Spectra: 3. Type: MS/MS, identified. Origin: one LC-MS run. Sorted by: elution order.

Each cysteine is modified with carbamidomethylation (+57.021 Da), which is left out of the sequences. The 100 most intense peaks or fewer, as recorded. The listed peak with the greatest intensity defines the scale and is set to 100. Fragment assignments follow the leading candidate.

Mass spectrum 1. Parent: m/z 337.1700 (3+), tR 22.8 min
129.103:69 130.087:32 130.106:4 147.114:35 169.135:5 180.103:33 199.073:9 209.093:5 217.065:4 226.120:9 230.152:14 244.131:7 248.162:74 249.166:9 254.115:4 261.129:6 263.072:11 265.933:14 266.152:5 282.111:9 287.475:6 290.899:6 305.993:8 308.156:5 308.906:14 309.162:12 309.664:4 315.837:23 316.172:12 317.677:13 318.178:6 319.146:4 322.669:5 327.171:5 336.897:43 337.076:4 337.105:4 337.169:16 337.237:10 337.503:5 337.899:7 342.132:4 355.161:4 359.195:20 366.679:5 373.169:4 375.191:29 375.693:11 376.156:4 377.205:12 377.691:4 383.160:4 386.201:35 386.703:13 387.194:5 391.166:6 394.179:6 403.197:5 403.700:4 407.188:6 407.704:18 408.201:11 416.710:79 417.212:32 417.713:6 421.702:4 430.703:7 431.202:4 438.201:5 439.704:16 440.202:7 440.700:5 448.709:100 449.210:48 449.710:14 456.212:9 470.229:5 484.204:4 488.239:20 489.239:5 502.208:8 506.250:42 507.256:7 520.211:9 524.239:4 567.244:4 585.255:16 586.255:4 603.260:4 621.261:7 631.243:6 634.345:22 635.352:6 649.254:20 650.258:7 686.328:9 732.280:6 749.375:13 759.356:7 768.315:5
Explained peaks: [(129.103, "y1-18"), (130.087, "y1-17"), (130.106, "y1-18 13C"), (147.114, "y1"), (180.103, "y3-18^2+"), (230.152, "y2-18"), (244.131, "int. DK"), (248.162, "y2"), (249.166, "y2 13C"), (261.129, "b2"), (263.072, "int. M(ox)D"), (309.162, "y5-17^2+"), (309.664, "y5-17^2+ 13C"), (315.837, "precursor-64^3+"), (316.172, "precursor-64^3+ 13C"), (317.677, "y5^2+"), (318.178, "y5^2+ 13C"), (337.169, "precursor^3+"), (337.503, "precursor^3+ 13C"), (359.195, "y3-18"), (366.679, "y6-17^2+"), (375.191, "y6^2+"), (375.693, "y6^2+ 13C"), (376.156, "b3"), (377.205, "y3"), (387.194, "int. KEE"), (391.166, "int. M(ox)DK"), (416.710, "y7-64^2+"), (417.212, "y7-64^2+ 13C"), (417.713, "y7-64^2+ 13C2"), (439.704, "y7-18^2+"), (440.202, "y7-18^2+ 13C"), (440.700, "y7-18^2+ 13C2"), (448.709, "y7^2+"), (449.210, "y7^2+ 13C"), (449.710, "y7^2+ 13C2"), (488.239, "y4-18"), (489.239, "y4-18 13C"), (506.250, "y4"), (507.256, "y4 13C"), (520.211, "int. M(ox)DKE"), (634.345, "y5"), (635.352, "y5 13C"), (749.375, "y6")]
Ranked matches:
1. IM(ox)DKEETK, probability 99%

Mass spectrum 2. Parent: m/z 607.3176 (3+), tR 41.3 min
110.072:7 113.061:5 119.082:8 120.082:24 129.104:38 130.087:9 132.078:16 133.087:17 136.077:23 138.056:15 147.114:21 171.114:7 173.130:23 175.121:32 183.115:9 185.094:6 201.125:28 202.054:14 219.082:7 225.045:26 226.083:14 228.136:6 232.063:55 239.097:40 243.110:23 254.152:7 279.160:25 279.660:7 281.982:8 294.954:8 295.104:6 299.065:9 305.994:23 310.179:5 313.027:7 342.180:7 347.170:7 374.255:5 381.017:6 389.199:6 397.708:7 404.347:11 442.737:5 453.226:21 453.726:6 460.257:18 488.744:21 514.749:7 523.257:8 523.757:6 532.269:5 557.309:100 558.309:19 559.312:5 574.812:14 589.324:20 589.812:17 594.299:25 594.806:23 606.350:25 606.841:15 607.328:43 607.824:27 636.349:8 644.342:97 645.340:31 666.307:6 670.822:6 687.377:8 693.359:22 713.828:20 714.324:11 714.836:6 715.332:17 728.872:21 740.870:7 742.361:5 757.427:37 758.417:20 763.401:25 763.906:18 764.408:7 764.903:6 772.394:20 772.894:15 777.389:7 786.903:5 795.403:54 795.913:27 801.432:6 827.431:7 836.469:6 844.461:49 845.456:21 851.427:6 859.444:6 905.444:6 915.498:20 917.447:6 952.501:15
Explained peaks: [(129.104, "a1"), (136.077, "immonium Y"), (175.121, "y1"), (279.160, "y5^2+"), (279.660, "y5^2+ 13C"), (347.170, "y3"), (460.257, "y4"), (557.309, "y5"), (558.309, "y5 13C"), (559.312, "y5 13C2"), (607.328, "precursor^3+"), (644.342, "y6"), (645.340, "y6 13C"), (757.427, "y7"), (827.431, "y8-17"), (844.461, "y8"), (915.498, "y9")]
Ranked matches:
1. (carb)-LYKSLEQASLSPLGDR, probability 90%

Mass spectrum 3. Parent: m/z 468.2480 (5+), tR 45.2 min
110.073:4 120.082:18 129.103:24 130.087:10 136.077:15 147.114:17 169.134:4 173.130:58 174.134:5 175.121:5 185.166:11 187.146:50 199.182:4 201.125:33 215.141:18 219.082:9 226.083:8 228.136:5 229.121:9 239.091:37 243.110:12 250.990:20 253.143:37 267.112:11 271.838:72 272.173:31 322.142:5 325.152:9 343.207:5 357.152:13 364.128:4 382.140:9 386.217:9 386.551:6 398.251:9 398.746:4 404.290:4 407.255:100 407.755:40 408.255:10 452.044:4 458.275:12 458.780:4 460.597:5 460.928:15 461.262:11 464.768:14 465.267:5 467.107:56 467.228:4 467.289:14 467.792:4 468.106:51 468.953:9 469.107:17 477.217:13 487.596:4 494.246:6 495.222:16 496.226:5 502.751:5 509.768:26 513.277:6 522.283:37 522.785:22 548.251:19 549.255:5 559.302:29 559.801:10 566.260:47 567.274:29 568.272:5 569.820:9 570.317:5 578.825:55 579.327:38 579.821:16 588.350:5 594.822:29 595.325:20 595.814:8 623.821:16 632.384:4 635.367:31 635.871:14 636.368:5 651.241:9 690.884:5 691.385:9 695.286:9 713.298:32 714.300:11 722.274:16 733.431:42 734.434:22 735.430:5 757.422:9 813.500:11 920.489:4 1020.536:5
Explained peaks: [(110.073, "immonium H"), (129.103, "y1-18"), (130.087, "y1-17"), (147.114, "y1"), (267.112, "b2"), (357.152, "b6^2+"), (364.128, "b3-18"), (382.140, "b3"), (458.275, "y4-17"), (467.228, "a4"), (477.217, "b4-18"), (495.222, "b4"), (496.226, "b4 13C"), (548.251, "b5-18"), (549.255, "b5-18 13C"), (566.260, "b5"), (695.286, "b6-18"), (713.298, "b6"), (714.300, "b6 13C")]
Ranked matches:
1. EHDLAM(ox)INQLLDDPKLTARK, probability 90%

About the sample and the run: The biological source of the sample is Homo sapiens. Protein digestion was performed with trypsin. Fragmentation used: HCD.